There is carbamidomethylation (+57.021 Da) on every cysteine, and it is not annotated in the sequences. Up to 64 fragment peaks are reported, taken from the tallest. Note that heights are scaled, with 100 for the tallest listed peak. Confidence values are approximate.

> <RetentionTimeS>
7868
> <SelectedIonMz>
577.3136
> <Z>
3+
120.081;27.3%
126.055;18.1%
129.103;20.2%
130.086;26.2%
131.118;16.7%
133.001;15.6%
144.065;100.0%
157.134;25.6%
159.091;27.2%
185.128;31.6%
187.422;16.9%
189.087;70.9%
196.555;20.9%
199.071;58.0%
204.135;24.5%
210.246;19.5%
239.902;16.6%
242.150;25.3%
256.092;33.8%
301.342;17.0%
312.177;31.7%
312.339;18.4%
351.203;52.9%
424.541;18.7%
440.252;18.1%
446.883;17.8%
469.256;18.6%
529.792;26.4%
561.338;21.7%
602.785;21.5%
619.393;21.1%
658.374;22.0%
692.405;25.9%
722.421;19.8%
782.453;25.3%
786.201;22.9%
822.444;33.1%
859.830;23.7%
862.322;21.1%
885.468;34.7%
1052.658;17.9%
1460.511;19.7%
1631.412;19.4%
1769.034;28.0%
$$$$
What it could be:
- DTGLATLHVFNPIFGK (prob. 90%)
Modified residues: none; Calculated mass: 1728.9199 Da; Precursor mass error: -0.5 ppm; Share of listed intensity explained: 35%; Cleavages seen: 5 of 15; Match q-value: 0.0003; Neutral mass: 1728.919 Da
Fragment matches: 120.081: Imm-F; 129.103: y1-H2O; 130.086: y1-NH3; 189.087: a2; 199.071: b2-H2O; 204.135: y2; 242.150: internal GLA; 256.092: b3-H2O; 351.203: y3; 529.792: y9^2+; 561.338: y5; 822.444: y7

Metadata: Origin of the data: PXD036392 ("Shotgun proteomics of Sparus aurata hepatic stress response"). Organism(s): Sparus aurata. Conditions of this sample: material: liver; trial: net handling; time: 45 days. Digestion: trypsin. Which instrument? Q Exactive.